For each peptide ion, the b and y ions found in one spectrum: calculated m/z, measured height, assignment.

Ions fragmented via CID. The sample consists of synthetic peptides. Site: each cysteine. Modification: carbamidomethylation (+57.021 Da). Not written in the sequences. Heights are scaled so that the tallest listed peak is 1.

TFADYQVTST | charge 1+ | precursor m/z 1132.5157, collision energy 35
825.378, 1.000 b7
1013.457, 0.970 b9
926.425, 0.560 b8
726.309, 0.210 b6
598.251, 0.100 b5
884.400, 0.070 y8
535.272, 0.060 y5
698.336, 0.060 y6
813.362, 0.050 y7
1031.468, 0.050 y9
407.214, 0.020 y4
435.187, 0.020 b4

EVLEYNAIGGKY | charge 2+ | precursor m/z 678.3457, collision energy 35
424.219, 1.000 y4
885.446, 0.640 y8
932.472, 0.380 b8
564.290, 0.370 y10^2+
1014.489, 0.350 y9
537.303, 0.330 y5
1127.573, 0.320 y10
722.383, 0.290 y7
608.340, 0.180 y6
1046.515, 0.140 b10
310.176, 0.130 y2
819.388, 0.130 b7
367.198, 0.120 y3
471.245, 0.110 b4
587.809, 0.110 b11^2+
634.308, 0.110 b5
229.118, 0.080 b2
989.494, 0.080 b9
1174.610, 0.080 b11
748.351, 0.050 b6
342.202, 0.040 b3
443.227, 0.020 y8^2+
507.748, 0.020 y9^2+
613.824, 0.010 y11^2+

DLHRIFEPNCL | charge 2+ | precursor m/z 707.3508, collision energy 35
911.473, 1.000 b7
503.228, 0.580 y4
782.431, 0.380 b6
641.803, 0.280 b10^2+
649.837, 0.210 y10^2+
632.271, 0.180 y5
635.362, 0.100 b5
892.423, 0.100 y7
292.133, 0.070 y2
1048.524, 0.070 y8
1122.569, 0.070 b9
522.278, 0.060 b4
779.339, 0.060 y6
406.175, 0.040 y3
504.767, 0.040 b8^2+
561.788, 0.040 b9^2+
366.177, 0.030 b3
456.240, 0.030 b7^2+
593.295, 0.030 y9^2+
229.118, 0.020 b2
1008.526, 0.020 b8
1185.583, 0.020 y9
1282.600, 0.020 b10
1298.667, 0.020 y10

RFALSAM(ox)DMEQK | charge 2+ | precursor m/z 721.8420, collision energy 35
535.254, 1.000 y4
908.429, 1.000 b8
1168.513, 1.000 b10
1296.571, 0.417 b11
1039.470, 0.333 b9
275.171, 0.250 y2
488.298, 0.250 b4
575.330, 0.167 b5
646.367, 0.167 b6
793.403, 0.167 b7
648.789, 0.083 b11^2+
650.281, 0.083 y5
955.386, 0.083 y8

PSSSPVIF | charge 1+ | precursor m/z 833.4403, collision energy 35
668.361, 1.000 b7
475.292, 0.240 y4
555.277, 0.210 b6
649.356, 0.080 y6
562.324, 0.070 y5
359.156, 0.050 b4
279.170, 0.040 y2
456.209, 0.040 b5
736.388, 0.020 y7

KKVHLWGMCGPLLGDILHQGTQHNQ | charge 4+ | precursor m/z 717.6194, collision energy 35
864.445, 1.000 y16^2+
674.324, 0.960 y12^2+
907.800, 0.740 b24^3+
835.934, 0.710 y15^2+
686.038, 0.580 b18^3+
944.460, 0.530 y17^2+
913.792, 0.510 y24^3+
869.786, 0.440 b23^3+
1038.491, 0.430 y19^2+
846.939, 0.420 b15^2+
588.299, 0.390 y10^2+
557.625, 0.340 y15^3+
692.663, 0.340 y19^3+
760.915, 0.340 b13^2+
960.023, 0.330 b17^2+
754.690, 0.320 y20^3+
838.071, 0.320 y22^3+
684.306, 0.300 y6
704.373, 0.300 b12^2+
730.866, 0.300 y13^2+
570.794, 0.280 b9^2+
871.093, 0.270 y23^3+
606.409, 0.230 b5
792.488, 0.220 b6
599.305, 0.210 b10^2+
629.976, 0.210 y17^3+
949.423, 0.180 y8
475.215, 0.170 y8^2+
787.408, 0.170 y14^2+
490.779, 0.160 b8^2+
980.550, 0.160 b8
647.831, 0.140 b11^2+
812.365, 0.140 y7
824.100, 0.140 b22^3+
903.481, 0.140 b16^2+
849.509, 0.130 b7
1028.553, 0.130 b18^2+
673.656, 0.120 y18^3+
493.325, 0.110 b4
781.414, 0.110 b21^3+
531.757, 0.100 y9^2+
789.426, 0.100 b14^2+
398.178, 0.090 y3
645.813, 0.090 y11^2+
1131.531, 0.090 y20^2+
1197.602, 0.090 b10
396.748, 0.080 b6^2+
728.724, 0.080 b19^3+
747.731, 0.080 b20^3+
261.119, 0.070 y2
602.657, 0.070 b16^3+
627.284, 0.070 y5
1235.646, 0.070 b22^2+
525.274, 0.060 y14^3+
640.351, 0.060 b17^3+
1009.980, 0.060 y18^2+
1140.580, 0.060 b9
576.632, 0.050 y16^3+
1188.073, 0.050 y21^2+
356.266, 0.040 b3
380.865, 0.040 b9^3+
425.258, 0.040 b7^2+
507.612, 0.040 b13^3+
526.237, 0.040 y4
1062.508, 0.040 y9
342.657, 0.030 y6^2+
399.872, 0.030 b10^3+
469.918, 0.030 b12^3+
564.962, 0.030 b15^3+
1175.592, 0.030 y10
303.708, 0.020 b5^2+
406.686, 0.020 y7^2+
432.223, 0.020 b11^3+
449.885, 0.020 y12^3+
487.580, 0.020 y13^3+
1092.582, 0.020 b19^2+
1171.617, 0.020 b21^2+
1347.640, 0.020 y12
257.197, 0.010 b2
317.146, 0.010 y8^3+
354.841, 0.010 y9^3+
392.535, 0.010 y10^3+

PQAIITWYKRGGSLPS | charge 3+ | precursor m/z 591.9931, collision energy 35
786.438, 1.000 b14^2+
774.930, 0.819 y14^2+
838.960, 0.447 y15^2+
739.412, 0.255 y13^2+
203.103, 0.213 y2
551.308, 0.192 b9^2+
226.119, 0.138 b2
297.156, 0.096 b3
410.240, 0.085 b4
673.363, 0.085 y7
523.324, 0.074 b5
682.870, 0.074 y12^2+
575.804, 0.053 y10^2+
626.328, 0.053 y11^2+
729.896, 0.053 b13^2+
801.458, 0.053 y8
624.372, 0.043 b6
810.451, 0.043 b7
964.521, 0.043 y9
686.380, 0.032 b12^2+
482.764, 0.021 y9^2+
629.359, 0.021 b10^2+
834.965, 0.021 b15^2+
316.187, 0.011 y3
401.233, 0.011 y8^2+
517.262, 0.011 y6
657.870, 0.011 b11^2+
973.514, 0.011 b8

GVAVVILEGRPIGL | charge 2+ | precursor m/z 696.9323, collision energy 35
994.604, 1.000 b10
399.260, 0.670 y4
612.383, 0.490 y6
781.482, 0.340 b8
741.425, 0.220 y7
652.439, 0.210 b7
497.806, 0.150 b10^2+
555.361, 0.140 y5
854.509, 0.140 y8
539.355, 0.110 b6
838.503, 0.110 b9
967.594, 0.110 y9
631.385, 0.100 b13^2+
602.874, 0.090 b12^2+
426.271, 0.070 b5
668.422, 0.060 y13^2+
1066.662, 0.060 y10
327.203, 0.050 b4
546.332, 0.050 b11^2+
427.758, 0.030 y8^2+
618.887, 0.030 y12^2+
1204.741, 0.030 b12
583.369, 0.020 y11^2+
228.134, 0.010 b3

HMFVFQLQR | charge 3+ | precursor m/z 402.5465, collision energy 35
515.244, 1.000 b4
416.175, 0.950 b3
544.320, 0.740 y4
331.660, 0.610 b5^2+
516.260, 0.350 b8^2+
303.178, 0.340 y2
662.312, 0.320 b5
175.119, 0.230 y1
452.231, 0.230 b7^2+
346.198, 0.220 y5^2+
272.664, 0.210 y4^2+
790.370, 0.140 b6
208.634, 0.070 y3^2+
691.389, 0.040 y5
258.125, 0.030 b4^2+
395.732, 0.030 y6^2+
269.107, 0.020 b2

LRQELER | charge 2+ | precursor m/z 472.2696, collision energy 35
769.420, 1.000 b6
674.347, 0.560 y5
175.119, 0.550 y1
417.246, 0.490 y3
527.294, 0.440 b4
640.378, 0.290 b5
270.192, 0.180 b2
415.728, 0.140 y6^2+
546.288, 0.140 y4
398.251, 0.110 b3
304.162, 0.080 y2
320.692, 0.020 b5^2+
385.214, 0.020 b6^2+
337.677, 0.010 y5^2+

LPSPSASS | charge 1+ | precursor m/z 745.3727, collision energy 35
448.204, 1.000 y5
535.236, 0.520 y6
553.298, 0.300 b6
632.289, 0.280 y7
640.330, 0.210 b7
351.151, 0.050 y4
482.261, 0.050 b5
298.176, 0.040 b3
264.119, 0.020 y3
395.229, 0.020 b4